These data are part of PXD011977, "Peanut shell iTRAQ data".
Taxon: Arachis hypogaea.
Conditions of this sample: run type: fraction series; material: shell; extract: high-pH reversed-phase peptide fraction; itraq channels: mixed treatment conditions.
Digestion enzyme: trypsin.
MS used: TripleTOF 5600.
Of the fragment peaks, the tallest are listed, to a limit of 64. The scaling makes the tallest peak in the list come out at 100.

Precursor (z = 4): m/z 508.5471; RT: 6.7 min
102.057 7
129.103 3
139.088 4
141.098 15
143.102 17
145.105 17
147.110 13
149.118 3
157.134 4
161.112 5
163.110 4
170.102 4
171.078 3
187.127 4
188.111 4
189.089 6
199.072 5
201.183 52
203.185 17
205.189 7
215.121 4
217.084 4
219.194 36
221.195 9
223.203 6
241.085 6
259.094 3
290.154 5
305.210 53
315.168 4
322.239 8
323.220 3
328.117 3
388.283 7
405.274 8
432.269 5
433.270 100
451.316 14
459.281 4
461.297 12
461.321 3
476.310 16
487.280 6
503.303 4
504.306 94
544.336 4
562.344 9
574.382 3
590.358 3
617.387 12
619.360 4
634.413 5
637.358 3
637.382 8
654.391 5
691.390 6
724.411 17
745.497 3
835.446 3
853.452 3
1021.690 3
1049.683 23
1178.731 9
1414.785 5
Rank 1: (+304.21)-QAIK(+304.21)EESEGK(+304.21)
Certainty: firm, 99%
Modified residues: an iTRAQ 8-plex tag on the N-terminus, an iTRAQ 8-plex tag on K4 and an iTRAQ 8-plex tag on K10
Backbone bonds with an ion: 8 of 9
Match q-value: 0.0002
Stretches of unproven order: E8-G9
Assigned peaks:
- cleaved tag, 305.21
- a1, 405.27
- b1, 433.27
- y1, 451.32
- a2, 476.31
- b2-17, 487.28
- b2, 504.31
- internal K(+304.21)E-18, 544.34
- internal K(+304.21)E, 562.34
- b3, 617.39
- y3-18, 619.36
- y3, 637.38
- b6^2, 654.39
- internal K(+304.21)EE, 691.39
- y4, 724.41
- y5-18, 835.45
- y5, 853.45
- a4, 1021.69
- b4, 1049.68
- b5, 1178.73
- y7, 1414.79